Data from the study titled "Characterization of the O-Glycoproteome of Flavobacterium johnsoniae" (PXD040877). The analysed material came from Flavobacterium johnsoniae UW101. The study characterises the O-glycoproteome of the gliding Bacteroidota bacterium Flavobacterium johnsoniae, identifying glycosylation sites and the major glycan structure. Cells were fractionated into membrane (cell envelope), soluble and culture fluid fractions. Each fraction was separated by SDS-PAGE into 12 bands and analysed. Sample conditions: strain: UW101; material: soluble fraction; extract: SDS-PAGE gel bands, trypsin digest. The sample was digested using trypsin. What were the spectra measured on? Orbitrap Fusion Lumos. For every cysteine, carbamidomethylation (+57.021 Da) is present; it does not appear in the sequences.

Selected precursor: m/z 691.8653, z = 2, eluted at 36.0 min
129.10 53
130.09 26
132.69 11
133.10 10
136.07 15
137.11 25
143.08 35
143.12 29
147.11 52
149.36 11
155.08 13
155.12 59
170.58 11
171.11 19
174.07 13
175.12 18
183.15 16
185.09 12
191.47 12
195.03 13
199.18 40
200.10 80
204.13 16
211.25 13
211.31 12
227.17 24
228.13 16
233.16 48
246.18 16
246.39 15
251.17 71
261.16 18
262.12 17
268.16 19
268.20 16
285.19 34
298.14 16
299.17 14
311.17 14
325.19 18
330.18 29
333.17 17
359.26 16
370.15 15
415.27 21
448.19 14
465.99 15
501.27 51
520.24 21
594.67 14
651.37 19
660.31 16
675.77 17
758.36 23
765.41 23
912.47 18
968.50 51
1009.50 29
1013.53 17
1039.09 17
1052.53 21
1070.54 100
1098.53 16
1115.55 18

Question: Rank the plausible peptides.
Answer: AAGLGTFNYELVK
Estimated confidence: 0.99
Alternative assignments: none found

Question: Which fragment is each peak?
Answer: y9 at 1070.54, b3 at 200.10, y1-H2O at 129.10, y1 at 147.11, b2 at 143.08, y1-NH3 at 130.09, y6 at 765.41, internal NYEL at 520.24, y9-H2O at 1052.53, y5 at 651.37, y7 at 912.47, y8 at 1013.53, internal GLG at 228.13, y3 at 359.26, y2 at 246.18, immonium Y at 136.07, internal AGLG at 299.17

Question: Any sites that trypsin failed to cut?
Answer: It has none.